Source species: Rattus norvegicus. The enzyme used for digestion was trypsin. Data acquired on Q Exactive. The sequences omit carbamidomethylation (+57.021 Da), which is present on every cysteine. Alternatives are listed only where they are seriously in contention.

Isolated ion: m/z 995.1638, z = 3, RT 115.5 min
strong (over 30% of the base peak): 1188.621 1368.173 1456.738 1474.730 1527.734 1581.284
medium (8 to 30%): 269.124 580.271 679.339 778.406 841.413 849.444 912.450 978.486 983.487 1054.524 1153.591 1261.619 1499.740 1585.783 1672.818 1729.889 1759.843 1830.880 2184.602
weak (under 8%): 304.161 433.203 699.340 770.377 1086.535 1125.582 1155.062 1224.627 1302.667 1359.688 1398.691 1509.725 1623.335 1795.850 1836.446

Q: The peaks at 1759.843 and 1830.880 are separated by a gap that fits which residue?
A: Gap: 71.037 | Match: alanine (A) | Residue mass: 71.037

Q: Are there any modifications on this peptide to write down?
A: No, none to report.

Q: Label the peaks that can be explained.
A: 1456.74: y13+, 1188.62: y10+, 1527.73: b17+, 1054.52: b12+, 1759.84: y16+, 679.34: y5+, 1830.88: y17+, 1153.59: b13+, 849.44: y7+, 580.27: y4+, 1672.82: y15+, 1585.78: y14+, 983.49: b11+, 1499.74: a17+, 841.41: b9+, 978.49: y8+, 912.45: b10+, 778.41: y6+, 269.12: b2-NH3+, 1224.63: b14+, 770.38: b8+, 1795.85: b20+, 1359.69: y12+, 304.16: y2+, 433.20: y3+, 1302.67: y11+, 699.34: b7+, 1398.69: b16+, 1509.73: b17-H2O+

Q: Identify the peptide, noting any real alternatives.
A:
1. EREAAAAAAAAAVASSEPGNPLEAVVFEER | firm

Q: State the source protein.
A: Tyrosine 3-monooxygenase (Th, P04177), residues 48 to 77.

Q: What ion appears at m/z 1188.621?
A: The ion y10+ gives the peak at m/z 1188.621; it corresponds to the last 10 residues (PLEAVVFEER), charge 1+.